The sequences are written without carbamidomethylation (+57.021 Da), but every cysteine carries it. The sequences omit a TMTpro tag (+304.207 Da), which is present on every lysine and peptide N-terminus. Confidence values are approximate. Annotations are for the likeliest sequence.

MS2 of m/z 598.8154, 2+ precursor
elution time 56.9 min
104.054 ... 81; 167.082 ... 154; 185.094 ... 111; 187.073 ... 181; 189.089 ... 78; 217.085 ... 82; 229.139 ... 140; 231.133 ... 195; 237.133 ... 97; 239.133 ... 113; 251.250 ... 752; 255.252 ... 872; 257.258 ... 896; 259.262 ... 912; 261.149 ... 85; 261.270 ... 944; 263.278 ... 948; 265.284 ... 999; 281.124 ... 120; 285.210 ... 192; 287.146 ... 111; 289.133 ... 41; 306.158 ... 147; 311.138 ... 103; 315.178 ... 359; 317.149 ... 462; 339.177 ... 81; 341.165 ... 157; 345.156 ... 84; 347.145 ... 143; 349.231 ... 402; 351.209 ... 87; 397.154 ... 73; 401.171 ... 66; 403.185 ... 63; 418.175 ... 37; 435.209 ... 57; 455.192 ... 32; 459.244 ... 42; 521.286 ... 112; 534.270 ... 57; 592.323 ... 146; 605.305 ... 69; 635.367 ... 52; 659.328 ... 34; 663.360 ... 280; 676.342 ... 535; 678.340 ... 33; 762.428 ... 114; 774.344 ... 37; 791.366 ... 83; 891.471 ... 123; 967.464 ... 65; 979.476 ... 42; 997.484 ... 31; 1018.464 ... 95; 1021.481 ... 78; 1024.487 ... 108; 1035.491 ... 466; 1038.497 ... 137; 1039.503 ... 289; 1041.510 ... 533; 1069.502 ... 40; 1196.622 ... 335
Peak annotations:
M immonium 104.054
y2-NH3+ 289.133
y2+ 306.158
y3-NH3+ 418.175
b2+ 521.286
y4+ 534.270
b3+ 592.323
y5+ 605.305
a4+ 635.367
b4+ 663.360
y6+ 676.342
b5+ 762.428
y7-NH3+ 774.344
y7+ 791.366
b6+ 891.471
precursor+ 1196.622
Sequence: TDAAVEMR
Estimated probability: 90%
Error: -2.4 ppm | Matched intensity: 16% | Cleavages seen: 6 of 7 | Precursor neutral mass: 1195.616 Da

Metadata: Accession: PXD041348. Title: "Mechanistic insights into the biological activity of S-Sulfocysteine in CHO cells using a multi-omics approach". Source organism: Cricetulus griseus. Experimental condition: run type: fraction series; strain: CHO-K1 GS; material: cells; extract: tryptic peptides, high pH reversed-phase fraction; fraction: fraction 1. Proteins were digested with trypsin. Acquisition was done on timsTOF Pro.